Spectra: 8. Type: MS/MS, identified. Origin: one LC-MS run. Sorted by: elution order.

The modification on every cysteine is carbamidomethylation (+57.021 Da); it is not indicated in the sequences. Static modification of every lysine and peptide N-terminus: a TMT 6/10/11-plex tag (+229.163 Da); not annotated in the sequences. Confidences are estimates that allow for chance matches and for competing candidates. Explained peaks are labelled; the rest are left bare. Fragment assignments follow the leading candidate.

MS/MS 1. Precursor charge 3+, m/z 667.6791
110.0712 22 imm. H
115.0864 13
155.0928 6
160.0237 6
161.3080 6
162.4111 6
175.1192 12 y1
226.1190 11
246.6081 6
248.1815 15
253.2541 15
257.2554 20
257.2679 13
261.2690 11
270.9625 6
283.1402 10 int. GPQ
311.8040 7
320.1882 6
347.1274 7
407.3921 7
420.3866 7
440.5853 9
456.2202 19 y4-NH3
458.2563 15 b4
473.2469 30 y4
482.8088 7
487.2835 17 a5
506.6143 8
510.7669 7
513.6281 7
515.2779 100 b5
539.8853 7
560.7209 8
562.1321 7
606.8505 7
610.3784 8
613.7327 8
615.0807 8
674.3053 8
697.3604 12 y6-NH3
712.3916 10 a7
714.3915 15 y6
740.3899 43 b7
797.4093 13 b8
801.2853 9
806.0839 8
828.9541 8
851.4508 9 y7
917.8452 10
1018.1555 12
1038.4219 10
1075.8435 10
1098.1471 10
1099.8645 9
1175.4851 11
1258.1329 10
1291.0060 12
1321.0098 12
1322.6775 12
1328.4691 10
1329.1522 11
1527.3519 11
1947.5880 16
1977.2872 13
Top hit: GGGGGPQGPQQHQLPSNR (good)

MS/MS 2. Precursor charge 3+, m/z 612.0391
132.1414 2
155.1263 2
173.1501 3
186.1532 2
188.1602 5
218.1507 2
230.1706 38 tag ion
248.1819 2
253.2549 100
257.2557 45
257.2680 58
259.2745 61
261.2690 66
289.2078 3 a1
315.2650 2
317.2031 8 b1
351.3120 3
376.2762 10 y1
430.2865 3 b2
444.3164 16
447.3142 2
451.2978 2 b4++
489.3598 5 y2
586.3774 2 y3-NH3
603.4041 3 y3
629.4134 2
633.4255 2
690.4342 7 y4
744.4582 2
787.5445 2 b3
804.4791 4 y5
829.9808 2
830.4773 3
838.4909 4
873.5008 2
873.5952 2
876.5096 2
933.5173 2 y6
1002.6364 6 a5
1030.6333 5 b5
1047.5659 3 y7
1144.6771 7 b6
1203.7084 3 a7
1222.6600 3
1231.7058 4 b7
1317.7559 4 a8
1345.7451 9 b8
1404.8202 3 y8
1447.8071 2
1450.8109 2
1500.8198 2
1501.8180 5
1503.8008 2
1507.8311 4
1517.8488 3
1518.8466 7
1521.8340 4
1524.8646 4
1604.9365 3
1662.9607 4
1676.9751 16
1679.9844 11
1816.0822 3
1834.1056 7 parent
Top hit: SLKNENSNLK (good)

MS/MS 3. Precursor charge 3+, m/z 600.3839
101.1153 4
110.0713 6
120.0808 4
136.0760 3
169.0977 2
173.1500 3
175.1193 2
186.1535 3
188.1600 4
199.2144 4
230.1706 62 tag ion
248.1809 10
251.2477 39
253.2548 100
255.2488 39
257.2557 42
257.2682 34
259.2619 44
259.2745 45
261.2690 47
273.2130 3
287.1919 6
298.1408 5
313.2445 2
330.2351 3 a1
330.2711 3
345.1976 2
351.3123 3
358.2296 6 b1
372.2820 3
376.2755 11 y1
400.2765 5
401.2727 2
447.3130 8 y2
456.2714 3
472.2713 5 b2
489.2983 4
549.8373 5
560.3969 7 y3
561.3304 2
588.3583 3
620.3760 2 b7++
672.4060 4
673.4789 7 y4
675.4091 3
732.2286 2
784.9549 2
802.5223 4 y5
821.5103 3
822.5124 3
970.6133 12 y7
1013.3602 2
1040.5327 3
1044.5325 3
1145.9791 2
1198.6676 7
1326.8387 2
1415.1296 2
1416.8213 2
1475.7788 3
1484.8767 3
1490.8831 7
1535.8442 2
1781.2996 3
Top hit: QNKPAELIAK (good)

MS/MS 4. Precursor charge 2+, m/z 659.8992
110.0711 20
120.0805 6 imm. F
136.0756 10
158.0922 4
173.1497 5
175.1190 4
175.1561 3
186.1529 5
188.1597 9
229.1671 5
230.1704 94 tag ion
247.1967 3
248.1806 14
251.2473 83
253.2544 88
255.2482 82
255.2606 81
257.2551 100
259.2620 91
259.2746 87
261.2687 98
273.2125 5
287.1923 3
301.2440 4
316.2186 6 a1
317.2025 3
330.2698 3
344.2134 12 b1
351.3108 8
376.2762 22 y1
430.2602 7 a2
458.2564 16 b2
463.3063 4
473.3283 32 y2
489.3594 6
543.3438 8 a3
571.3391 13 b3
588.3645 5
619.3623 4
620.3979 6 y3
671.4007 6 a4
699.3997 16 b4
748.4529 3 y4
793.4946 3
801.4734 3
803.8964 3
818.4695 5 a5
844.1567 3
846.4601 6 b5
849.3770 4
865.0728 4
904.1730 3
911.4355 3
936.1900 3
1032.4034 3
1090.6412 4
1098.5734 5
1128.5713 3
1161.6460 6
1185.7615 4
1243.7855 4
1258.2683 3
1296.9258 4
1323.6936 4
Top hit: NNIQFPK (good)

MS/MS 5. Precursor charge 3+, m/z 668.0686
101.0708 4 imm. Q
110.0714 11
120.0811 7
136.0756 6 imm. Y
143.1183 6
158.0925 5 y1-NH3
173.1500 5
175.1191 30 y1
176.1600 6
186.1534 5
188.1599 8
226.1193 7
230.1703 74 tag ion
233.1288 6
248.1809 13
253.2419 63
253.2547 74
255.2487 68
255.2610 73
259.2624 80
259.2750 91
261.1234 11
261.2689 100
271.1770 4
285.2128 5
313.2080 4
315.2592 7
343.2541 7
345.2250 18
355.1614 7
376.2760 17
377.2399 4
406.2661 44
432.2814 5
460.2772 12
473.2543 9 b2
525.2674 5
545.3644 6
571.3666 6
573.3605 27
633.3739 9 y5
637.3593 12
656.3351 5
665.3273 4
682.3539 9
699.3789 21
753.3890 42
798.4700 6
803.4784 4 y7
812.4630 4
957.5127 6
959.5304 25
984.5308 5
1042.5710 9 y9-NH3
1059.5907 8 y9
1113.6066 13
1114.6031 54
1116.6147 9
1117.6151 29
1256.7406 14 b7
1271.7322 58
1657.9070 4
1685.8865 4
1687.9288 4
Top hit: QDKLQQGIPYVVR (good)

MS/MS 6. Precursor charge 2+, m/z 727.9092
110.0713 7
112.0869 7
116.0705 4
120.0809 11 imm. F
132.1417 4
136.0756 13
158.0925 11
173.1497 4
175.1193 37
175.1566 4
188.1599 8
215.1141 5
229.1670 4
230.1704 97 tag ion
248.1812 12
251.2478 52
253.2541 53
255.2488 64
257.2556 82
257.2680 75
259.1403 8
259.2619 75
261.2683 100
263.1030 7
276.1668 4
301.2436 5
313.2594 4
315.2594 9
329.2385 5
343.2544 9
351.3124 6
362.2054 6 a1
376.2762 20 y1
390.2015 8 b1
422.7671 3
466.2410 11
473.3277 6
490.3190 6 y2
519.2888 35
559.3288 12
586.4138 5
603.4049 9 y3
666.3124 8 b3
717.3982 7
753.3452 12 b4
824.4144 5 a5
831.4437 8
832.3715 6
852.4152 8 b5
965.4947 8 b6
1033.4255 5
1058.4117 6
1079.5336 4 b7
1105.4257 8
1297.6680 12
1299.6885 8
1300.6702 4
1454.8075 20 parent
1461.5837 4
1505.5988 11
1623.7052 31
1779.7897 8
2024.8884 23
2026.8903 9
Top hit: CFESVLNK (good)

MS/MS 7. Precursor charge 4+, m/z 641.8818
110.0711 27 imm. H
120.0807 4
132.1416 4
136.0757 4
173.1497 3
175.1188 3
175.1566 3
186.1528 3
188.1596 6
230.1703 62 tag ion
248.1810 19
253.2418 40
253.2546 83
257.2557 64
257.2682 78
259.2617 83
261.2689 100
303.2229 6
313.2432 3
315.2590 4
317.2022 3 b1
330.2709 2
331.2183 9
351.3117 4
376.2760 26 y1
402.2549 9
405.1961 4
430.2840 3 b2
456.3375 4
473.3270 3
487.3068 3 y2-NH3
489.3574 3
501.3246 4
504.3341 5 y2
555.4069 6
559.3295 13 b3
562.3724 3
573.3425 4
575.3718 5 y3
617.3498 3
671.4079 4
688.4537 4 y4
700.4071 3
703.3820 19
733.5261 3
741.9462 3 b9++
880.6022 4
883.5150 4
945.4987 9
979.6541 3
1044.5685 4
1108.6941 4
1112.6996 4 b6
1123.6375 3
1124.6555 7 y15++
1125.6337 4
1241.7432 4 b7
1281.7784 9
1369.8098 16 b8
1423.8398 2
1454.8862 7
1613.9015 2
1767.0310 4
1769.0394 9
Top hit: SLEPVKEQLHQELAQK (good)

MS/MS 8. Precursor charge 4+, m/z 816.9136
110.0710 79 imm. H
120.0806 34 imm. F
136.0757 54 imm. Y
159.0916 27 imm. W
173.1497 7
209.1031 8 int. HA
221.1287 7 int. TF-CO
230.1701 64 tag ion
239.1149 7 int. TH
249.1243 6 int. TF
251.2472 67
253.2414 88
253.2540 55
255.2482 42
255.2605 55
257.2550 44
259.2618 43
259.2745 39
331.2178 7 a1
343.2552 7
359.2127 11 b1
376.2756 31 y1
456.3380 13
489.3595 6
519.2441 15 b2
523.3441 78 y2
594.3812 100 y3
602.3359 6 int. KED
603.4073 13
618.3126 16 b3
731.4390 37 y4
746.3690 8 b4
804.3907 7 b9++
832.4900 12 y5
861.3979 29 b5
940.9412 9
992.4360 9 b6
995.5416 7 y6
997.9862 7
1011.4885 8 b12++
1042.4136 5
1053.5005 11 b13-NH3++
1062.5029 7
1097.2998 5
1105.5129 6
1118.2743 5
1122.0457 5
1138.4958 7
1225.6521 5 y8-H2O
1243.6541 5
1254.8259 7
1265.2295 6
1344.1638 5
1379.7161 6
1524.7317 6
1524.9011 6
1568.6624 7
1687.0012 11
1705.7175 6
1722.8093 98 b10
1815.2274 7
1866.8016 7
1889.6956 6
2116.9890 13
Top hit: ECVQDMEKEDWLTFYTHAFK (firm)

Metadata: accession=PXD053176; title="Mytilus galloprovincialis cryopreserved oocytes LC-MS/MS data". This one is from Mytilus galloprovincialis. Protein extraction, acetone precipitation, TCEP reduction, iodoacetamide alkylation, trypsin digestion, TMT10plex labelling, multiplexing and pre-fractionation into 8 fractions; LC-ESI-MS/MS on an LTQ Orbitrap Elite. The sample: material: oocytes; multiplexed conditions: seawater control, DMSO 1.5 M, ethylene glycol 1.5 M, each cryoprotectant with flash freezing or monitored slow freezing; fraction: 6. Proteins were cut into peptides with trypsin. Data were collected on LTQ Orbitrap Elite.